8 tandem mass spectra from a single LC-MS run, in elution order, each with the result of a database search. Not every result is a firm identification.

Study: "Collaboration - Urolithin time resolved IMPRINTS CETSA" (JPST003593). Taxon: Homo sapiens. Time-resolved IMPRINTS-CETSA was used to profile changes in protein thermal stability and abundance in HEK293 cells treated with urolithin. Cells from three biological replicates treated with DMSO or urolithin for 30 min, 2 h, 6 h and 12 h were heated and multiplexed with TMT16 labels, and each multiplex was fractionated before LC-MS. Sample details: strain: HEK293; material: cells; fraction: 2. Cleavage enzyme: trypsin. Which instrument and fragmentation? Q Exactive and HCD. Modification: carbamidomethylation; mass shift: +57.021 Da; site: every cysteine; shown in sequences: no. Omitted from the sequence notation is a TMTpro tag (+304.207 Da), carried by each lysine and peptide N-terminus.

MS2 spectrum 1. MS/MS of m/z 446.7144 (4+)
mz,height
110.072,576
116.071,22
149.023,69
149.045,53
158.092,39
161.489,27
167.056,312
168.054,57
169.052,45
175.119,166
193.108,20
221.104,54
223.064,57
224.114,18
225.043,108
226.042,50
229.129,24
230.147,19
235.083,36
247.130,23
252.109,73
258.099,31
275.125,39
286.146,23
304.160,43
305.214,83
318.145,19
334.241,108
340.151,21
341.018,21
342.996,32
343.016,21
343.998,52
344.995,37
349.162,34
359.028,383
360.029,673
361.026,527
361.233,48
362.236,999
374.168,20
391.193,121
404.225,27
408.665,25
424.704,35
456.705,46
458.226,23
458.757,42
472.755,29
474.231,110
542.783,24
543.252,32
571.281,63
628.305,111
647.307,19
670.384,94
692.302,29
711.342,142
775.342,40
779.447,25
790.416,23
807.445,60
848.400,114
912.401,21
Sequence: no confident match

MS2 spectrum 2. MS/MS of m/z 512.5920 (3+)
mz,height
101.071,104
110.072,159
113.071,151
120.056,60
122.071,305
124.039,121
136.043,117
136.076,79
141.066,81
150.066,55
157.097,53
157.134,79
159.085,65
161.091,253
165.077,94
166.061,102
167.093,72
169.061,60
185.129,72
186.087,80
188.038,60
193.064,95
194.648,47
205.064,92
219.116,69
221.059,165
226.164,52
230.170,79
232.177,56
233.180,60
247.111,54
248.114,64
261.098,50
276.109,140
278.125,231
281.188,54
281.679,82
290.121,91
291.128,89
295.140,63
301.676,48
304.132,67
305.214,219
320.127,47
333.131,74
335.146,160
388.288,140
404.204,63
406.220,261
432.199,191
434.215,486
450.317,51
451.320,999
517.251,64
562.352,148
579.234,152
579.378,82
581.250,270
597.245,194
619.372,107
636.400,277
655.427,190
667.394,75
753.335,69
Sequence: unidentified

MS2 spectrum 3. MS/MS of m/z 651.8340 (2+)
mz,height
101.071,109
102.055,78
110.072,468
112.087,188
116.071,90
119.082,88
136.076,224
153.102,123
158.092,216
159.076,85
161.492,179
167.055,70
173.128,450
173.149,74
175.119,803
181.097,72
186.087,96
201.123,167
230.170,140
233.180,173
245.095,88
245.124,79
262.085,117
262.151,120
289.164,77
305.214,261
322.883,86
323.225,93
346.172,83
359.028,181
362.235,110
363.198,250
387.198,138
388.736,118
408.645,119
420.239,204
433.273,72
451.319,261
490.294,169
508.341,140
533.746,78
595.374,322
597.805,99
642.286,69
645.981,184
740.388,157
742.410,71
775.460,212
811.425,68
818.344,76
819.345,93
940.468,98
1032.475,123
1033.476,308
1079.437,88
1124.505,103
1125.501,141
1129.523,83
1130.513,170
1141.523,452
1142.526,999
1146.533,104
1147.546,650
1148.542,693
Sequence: GQYSAETSR 95%
PTMs: only the fixed ones
Share of listed intensity explained: 25%
Species: Homo sapiens
Fragment annotation: 175.119 [y1]; 305.214 [intact tag]; 363.198 [y3]; 136.076 [Y immonium]; 158.092 [y1-NH3]; 112.087 [R-NH3 immonium]; 490.294 [b2]; 740.388 [b4]; 262.151 [y2]; 362.235 [b1]; 101.071 [Q immonium]; 940.468 [b6]; 346.172 [y3-NH3]; 245.124 [y2-NH3]; 102.055 [E immonium]; 811.425 [b5]

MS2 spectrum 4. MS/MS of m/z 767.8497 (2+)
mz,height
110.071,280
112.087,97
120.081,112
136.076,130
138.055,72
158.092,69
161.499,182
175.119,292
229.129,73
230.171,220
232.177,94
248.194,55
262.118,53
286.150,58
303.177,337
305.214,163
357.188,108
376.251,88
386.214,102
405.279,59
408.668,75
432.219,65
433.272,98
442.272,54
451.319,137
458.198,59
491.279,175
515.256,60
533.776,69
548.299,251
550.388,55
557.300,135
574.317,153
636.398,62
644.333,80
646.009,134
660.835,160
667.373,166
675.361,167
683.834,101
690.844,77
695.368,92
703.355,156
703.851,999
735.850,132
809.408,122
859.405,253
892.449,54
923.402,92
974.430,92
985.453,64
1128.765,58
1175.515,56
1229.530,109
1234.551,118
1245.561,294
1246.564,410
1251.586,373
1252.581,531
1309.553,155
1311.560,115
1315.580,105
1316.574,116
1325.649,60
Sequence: QDFNM[Oxidation]M[Oxidation]EQR 85%
PTMs: oxidation on M5 and oxidation on M6
Share of listed intensity explained: 24%
Species: Homo sapiens
Fragment annotation: 303.177 [y2]; 175.119 [y1]; 548.299 [b2]; 667.373 [a3]; 305.214 [intact tag]; 735.850 [parent-CH4SO++]; 809.408 [b4]; 120.081 [F immonium]; 433.272 [b1]; 112.087 [R-NH3 immonium]; 695.368 [b3]; 923.402 [y7-CH4SO]; 158.092 [y1-NH3]; 432.219 [y3]; 515.256 [y4-CH4SO]; 405.279 [a1]; 286.150 [y2-NH3]; 892.449 [b5-CH4SO]

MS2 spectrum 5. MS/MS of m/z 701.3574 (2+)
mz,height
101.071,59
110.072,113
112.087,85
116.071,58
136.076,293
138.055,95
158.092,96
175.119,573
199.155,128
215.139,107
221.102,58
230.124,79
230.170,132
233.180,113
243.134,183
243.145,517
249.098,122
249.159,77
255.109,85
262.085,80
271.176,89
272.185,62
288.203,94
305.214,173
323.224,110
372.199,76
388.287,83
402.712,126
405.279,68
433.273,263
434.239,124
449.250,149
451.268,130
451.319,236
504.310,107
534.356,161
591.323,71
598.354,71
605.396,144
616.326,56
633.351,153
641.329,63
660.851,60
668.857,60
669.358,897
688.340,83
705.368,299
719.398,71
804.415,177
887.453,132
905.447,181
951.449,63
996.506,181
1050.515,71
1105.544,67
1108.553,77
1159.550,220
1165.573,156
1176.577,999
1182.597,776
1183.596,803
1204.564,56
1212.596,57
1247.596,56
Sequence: QAENGM[Oxidation]YIR 99%
PTMs: oxidation on M6
Share of listed intensity explained: 38%
Species: Homo sapiens
Fragment annotation: 669.358 [parent-CH4SO++]; 175.119 [y1]; 705.368 [y6-CH4SO]; 136.076 [Y immonium]; 433.273 [b1]; 905.447 [y8-CH4SO]; 804.415 [b5]; 305.214 [intact tag]; 633.351 [b3]; 887.453 [b6-CH4SO]; 451.268 [y3]; 434.239 [y3-NH3]; 504.310 [b2]; 158.092 [y1-NH3]; 288.203 [y2]; 271.176 [y2-NH3]; 112.087 [R-NH3 immonium]; 591.323 [y5-CH4SO]; 1050.515 [b7-CH4SO]; 405.279 [a1]; 951.449 [b6]; 101.071 [Q immonium]; 616.326 [b3-NH3]

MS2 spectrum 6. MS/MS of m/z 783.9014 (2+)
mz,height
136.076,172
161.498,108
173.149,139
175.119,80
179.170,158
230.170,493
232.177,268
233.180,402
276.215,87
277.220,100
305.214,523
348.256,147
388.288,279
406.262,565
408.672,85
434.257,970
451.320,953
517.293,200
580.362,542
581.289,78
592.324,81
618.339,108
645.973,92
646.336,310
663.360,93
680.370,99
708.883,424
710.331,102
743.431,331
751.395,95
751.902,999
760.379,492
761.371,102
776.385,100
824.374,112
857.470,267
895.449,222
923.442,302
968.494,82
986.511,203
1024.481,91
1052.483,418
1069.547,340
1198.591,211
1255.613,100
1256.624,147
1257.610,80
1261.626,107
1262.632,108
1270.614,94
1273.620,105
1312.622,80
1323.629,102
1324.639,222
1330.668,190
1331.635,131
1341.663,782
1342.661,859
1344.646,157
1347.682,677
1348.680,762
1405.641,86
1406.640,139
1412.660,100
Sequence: EM[Oxidation]ENYEK 99%
PTMs: oxidation on M2
Share of listed intensity explained: 47%
Species: Homo sapiens
Fragment annotation: 751.902 [parent-CH4SO++]; 434.257 [b1]; 451.320 [y1]; 406.262 [a1]; 580.362 [y2]; 305.214 [intact tag]; 760.379 [b4-CH4SO]; 1052.483 [b6-CH4SO]; 1069.547 [y6-CH4SO]; 743.431 [y3]; 646.336 [b3-CH4SO]; 923.442 [b5-CH4SO]; 857.470 [y4]; 986.511 [y5]; 517.293 [b2-CH4SO]; 136.076 [Y immonium]; 824.374 [b4]; 710.331 [b3]; 968.494 [y5-H2O]; 581.289 [b2]

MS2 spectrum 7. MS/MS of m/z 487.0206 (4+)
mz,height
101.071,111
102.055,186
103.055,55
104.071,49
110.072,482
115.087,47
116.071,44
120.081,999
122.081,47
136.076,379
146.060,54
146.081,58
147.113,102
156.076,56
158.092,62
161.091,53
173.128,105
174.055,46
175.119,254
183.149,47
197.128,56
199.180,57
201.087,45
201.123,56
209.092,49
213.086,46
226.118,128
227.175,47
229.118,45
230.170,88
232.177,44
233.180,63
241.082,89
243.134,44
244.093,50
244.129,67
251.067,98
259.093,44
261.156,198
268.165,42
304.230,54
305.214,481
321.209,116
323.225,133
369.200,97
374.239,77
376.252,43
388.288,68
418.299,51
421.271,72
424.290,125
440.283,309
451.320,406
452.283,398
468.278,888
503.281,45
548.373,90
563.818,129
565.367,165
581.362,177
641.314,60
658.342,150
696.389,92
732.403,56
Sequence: no reliable match

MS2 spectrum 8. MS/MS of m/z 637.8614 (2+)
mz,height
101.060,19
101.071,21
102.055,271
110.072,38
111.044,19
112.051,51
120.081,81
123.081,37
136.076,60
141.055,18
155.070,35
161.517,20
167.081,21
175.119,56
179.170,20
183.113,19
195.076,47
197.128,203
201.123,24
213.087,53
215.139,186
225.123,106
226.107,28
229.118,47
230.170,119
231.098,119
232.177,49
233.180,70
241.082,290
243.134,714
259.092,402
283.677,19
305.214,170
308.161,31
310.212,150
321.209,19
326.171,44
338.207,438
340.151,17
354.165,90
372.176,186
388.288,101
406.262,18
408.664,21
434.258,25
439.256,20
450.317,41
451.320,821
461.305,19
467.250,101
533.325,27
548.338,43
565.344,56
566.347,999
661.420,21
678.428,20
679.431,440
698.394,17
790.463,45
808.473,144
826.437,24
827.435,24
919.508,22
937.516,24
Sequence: not identified